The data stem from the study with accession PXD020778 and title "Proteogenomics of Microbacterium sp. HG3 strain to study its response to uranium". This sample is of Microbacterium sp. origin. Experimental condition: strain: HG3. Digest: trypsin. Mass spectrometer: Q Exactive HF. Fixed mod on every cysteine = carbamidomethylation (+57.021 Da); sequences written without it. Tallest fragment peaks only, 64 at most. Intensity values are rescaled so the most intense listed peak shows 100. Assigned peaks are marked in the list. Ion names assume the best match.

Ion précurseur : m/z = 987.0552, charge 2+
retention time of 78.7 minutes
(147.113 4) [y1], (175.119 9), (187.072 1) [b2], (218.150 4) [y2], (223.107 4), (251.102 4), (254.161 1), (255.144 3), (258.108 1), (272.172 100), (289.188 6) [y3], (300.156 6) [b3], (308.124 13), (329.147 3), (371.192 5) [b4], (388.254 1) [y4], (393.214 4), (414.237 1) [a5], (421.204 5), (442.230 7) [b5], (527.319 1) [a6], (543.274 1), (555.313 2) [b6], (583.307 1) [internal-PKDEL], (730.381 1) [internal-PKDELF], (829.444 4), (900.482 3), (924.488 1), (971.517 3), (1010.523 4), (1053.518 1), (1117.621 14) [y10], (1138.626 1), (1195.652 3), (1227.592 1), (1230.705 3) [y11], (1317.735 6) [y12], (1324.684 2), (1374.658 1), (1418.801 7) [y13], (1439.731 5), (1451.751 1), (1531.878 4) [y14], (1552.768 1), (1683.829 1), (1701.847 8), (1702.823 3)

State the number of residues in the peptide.
Peptide length = 19 residues.

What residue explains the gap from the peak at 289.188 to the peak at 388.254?
Between the peaks lies a gap of 99.066, matching valine (V), for which the residue mass is 99.068.

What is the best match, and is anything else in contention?
GEIAALTSLPKDELFVAAK (very high)
Likely also present: SYGLIDEGKYTFLVDPR, charge 2, m/z 987.01; its peaks: y1 175.119, b2 251.102, y2 272.172, b3 308.124, y9 1138.626, y10 1195.652, b11 1227.592, y11 1324.684, b12 1374.658, b15 1701.847